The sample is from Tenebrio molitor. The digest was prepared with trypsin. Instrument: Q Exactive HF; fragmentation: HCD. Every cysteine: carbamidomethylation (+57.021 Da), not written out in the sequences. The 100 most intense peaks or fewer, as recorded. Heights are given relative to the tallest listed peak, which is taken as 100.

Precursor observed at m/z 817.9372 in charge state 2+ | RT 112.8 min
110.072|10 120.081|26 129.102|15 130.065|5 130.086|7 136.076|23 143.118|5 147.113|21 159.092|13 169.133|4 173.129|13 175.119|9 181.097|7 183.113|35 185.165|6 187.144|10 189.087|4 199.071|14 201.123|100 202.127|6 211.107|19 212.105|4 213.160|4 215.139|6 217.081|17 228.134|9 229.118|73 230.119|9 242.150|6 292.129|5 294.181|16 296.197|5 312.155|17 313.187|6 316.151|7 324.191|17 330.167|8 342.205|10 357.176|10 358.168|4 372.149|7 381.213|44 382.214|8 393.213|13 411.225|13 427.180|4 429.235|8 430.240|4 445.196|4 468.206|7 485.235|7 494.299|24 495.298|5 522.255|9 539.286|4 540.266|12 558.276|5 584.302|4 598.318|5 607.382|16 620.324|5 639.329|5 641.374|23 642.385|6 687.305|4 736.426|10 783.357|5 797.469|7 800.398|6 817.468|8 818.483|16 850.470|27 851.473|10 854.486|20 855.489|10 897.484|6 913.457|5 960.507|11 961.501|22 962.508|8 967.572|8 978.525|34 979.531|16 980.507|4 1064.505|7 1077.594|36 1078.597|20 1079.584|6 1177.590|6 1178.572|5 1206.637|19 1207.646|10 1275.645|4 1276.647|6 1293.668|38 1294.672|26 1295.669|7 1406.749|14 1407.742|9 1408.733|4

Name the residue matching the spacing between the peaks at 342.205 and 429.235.
It works out to 87.030, which fits serine (S) (residue mass 87.032).

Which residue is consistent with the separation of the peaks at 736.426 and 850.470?
Spacing 114.044 -> asparagine (N), residue mass 114.043.

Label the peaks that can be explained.
m/z 147.113: y1
m/z 294.181: y2
m/z 381.213: y3
m/z 494.299: y4
m/z 607.382: y5
m/z 736.426: y6
m/z 850.470: y7
m/z 978.525: y8
m/z 1077.594: y9
m/z 1206.637: y10
m/z 1293.668: y11
m/z 1406.749: y12
m/z 229.118: b2
m/z 342.205: b3
m/z 429.235: b4
m/z 558.276: b5
m/z 129.102: y1-H2O
m/z 130.086: y1-NH3
m/z 960.507: y8-H2O
m/z 961.501: y8-NH3
m/z 1276.647: y11-NH3
m/z 211.107: b2-H2O
m/z 324.191: b3-H2O
m/z 411.225: b4-H2O
m/z 540.266: b5-H2O
m/z 639.329: b6-H2O
m/z 201.123: a2
m/z 185.165: VL-CO internal
m/z 189.087: SE-CO internal
m/z 199.071: SE-H2O internal
m/z 213.160: VL internal
m/z 217.081: SE internal
m/z 228.134: VQ internal
m/z 312.155: LSE-H2O internal
m/z 316.151: SEV internal
m/z 330.167: LSE internal
m/z 357.176: EVQ internal
m/z 372.149: QNE internal
m/z 485.235: QNEL internal
m/z 120.081: imm(F)
m/z 202.127: a2 iso1
m/z 230.119: b2 iso1
m/z 382.214: y3 iso1
m/z 430.240: b4 iso1
m/z 495.298: y4 iso1
m/z 851.473: y7 iso1
m/z 962.508: y8-NH3 iso1
m/z 979.531: y8 iso1
m/z 1078.597: y9 iso1
m/z 1207.646: y10 iso1
m/z 1294.672: y11 iso1
m/z 1295.669: y11 iso2
m/z 1407.742: y12 iso1

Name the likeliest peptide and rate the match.
EVLSEVQNELLSFK (confidence 99%)

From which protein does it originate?
phosphoserine transaminase (GEV33_011539, A0A8J6L500), residues 20 to 33.

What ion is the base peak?
mz=201.123; ion=a2; description=the first 2 residues (EV), charge 1+, minus CO

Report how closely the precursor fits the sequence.
Expected m/z 817.9354; deviation +2.2 ppm.